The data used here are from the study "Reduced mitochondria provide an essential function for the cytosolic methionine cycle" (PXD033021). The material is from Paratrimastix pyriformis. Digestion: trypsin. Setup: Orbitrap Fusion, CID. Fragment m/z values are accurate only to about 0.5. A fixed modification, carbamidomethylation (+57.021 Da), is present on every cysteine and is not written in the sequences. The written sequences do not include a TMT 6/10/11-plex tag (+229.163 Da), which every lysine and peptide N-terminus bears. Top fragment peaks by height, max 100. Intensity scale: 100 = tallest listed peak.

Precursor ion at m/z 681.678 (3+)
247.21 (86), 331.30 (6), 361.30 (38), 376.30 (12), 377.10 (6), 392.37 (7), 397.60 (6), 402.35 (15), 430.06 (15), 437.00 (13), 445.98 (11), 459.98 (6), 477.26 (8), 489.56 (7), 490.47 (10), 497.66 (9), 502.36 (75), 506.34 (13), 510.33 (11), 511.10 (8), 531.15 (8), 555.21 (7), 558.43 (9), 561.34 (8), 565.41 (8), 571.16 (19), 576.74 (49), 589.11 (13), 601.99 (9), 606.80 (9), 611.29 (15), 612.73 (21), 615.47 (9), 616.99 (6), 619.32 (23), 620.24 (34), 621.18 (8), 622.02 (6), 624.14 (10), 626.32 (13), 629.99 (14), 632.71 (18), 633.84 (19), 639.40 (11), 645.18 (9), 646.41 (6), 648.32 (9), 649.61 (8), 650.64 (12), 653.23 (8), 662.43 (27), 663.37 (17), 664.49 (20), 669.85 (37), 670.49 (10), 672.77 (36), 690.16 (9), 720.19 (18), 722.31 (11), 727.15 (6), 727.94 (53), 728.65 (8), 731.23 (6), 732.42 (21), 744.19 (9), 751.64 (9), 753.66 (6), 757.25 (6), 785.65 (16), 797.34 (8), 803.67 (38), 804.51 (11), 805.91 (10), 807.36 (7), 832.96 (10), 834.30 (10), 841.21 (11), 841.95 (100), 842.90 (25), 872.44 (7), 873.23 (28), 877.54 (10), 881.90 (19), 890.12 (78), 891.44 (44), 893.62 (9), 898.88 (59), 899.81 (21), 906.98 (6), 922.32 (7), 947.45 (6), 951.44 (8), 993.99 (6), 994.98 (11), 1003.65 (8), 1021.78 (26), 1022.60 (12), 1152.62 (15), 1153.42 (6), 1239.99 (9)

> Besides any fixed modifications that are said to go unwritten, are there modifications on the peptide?
Negative.

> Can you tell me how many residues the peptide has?
The peptide is 16 residues long.

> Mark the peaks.
247.21 = y_2 +PM | 361.30 = y_3 +N | 891.44 = y_8 | 506.34 = b_2 +YL | 619.32 = b_3 +I | 732.42 = b_4 +L | 803.67 = b_5 +A | 1021.78 = b_7 +SM | 1152.62 = b_8 +M | 576.74 = b_8^2 | 620.24 = b_9^2 +S | 727.94 = b_11^2 +QS | 841.95 = b_13^2 +DI | 898.88 = b_14^2 +N | 1003.65 = b_7-H2O | 890.12 = b_14-H2O^2 | 785.65 = b_12^2 or b_5-H2O

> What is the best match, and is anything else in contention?
YLILASMMSQSDINPM
Conf.: almost certain, 99%

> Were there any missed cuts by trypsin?
Missed sites: 0.

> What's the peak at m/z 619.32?
m/z 619.32 is b_3: the first 3 residues (YLI), charge 1+.

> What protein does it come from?
COP9 signalosome complex subunit 2 (PAPYR_6561, A0ABQ8UHK6), residues 434 to 449.

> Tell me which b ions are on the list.
b2, b3, b4, b5, b7, b8, b9, b11, b13 and b14.